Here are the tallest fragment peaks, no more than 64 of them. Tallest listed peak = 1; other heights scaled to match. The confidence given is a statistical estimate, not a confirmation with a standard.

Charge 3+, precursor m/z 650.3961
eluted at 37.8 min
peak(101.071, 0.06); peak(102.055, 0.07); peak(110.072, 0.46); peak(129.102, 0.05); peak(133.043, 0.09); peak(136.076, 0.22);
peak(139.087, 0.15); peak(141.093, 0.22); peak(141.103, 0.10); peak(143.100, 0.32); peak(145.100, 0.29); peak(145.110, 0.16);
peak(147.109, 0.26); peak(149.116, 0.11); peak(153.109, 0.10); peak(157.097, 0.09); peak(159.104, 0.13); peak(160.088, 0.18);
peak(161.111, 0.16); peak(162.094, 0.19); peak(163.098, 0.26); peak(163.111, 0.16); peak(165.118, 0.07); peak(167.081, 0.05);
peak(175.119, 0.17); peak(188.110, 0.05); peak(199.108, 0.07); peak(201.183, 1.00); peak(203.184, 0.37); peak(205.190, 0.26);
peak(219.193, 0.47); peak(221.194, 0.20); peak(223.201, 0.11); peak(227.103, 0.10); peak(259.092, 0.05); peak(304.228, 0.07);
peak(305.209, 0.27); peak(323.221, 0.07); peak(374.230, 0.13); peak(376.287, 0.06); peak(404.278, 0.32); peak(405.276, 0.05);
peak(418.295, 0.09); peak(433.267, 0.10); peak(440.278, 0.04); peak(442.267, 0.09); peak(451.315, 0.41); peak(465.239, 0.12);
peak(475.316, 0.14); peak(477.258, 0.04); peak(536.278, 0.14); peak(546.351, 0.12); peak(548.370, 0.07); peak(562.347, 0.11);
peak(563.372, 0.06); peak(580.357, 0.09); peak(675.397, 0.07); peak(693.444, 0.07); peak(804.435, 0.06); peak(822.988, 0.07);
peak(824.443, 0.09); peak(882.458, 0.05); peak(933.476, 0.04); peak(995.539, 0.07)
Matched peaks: y1+ at 451.315; y2+ at 580.357; y3+ at 693.444; y4++ at 563.372; b1+ at 404.278; b2+ at 475.316; b3+ at 546.351; b5+ at 824.443; y2-H2O+ at 562.347; a1+ at 376.287; Imm-E at 102.055; Imm-Y at 136.076; cleaved tag at 305.209
Proposed peptide: [iTRAQ8plex]-VAAYDK[iTRAQ8plex]LEK[iTRAQ8plex] (prob. 99%)
PTMs: an iTRAQ 8-plex tag on the N-terminus, an iTRAQ 8-plex tag on K6 and an iTRAQ 8-plex tag on K9
Chemical formula: C68[13C]21H149N20[15N]3O24
Calculated mass: 1948.1761 Da
Precursor error: -5.0 ppm
Share of listed intensity explained: 21%
Bond coverage: 7 of 8
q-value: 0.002
Species: Homo sapiens
Stretches of unproven order: Y4-D5

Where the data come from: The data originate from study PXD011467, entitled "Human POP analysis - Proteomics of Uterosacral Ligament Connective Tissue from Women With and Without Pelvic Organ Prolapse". The sample was sourced from Homo sapiens. The study looks for proteins that differ in uterosacral ligament connective tissue between women with pelvic organ prolapse and control women. Tissue from four prolapse patients and four controls was labelled with iTRAQ, and the labelled samples were pooled and analysed together; candidates were checked by western blot. Sample details: material: uterosacral ligament connective tissue. Cleavage enzyme: trypsin. What were the spectra measured on? Q Exactive.